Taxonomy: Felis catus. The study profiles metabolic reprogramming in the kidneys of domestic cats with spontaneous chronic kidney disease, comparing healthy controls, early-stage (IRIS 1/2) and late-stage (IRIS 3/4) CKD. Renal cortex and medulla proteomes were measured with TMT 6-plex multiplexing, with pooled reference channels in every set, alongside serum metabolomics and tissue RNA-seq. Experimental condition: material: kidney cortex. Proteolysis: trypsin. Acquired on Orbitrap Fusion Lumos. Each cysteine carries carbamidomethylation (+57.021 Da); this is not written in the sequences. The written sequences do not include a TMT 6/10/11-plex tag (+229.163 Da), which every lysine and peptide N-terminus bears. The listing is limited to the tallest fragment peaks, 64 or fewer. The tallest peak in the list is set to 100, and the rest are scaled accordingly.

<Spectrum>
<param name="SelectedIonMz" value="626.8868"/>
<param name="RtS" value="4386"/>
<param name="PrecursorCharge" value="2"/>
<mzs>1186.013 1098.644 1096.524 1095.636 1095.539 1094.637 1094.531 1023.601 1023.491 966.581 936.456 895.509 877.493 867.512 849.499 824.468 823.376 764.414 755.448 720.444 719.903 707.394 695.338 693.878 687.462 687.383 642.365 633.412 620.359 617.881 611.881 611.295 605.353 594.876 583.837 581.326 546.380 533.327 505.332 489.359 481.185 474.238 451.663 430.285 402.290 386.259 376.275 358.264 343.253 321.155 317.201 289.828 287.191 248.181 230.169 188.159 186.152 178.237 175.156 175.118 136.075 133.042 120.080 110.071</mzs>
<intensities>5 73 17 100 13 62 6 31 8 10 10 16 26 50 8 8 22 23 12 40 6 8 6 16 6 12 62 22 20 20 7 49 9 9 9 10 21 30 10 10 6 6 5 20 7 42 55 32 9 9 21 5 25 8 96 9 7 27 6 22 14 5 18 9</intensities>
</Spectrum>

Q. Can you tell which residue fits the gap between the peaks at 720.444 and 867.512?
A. Delta = 147.068; match: phenylalanine (F) (residue mass 147.068).

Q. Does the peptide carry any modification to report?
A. Nope.

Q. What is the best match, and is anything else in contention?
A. GVFSSGLK
ID confidence: 0.99
Lower-ranked matches: none

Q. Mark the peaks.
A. 120.080: imm(F) | 230.169: tag ion | 287.191: b1 | 358.264: a2 | 376.275: y1 | 386.259: b2 | 489.359: y2 | 505.332: a3 | 533.327: b3 | 546.380: y3 | 617.881: p-H2O^2+ | 620.359: b4 | 633.412: y4 | 707.394: b5 | 720.444: y5 | 764.414: b6 | 849.499: y6-H2O | 867.512: y6 | 877.493: b7 | 966.581: y7

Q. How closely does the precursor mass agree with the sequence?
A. From the calculated m/z, 626.8869, an error of -0.2 ppm follows.

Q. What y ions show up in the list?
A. y1, y2, y3, y4, y5, y6 and y7.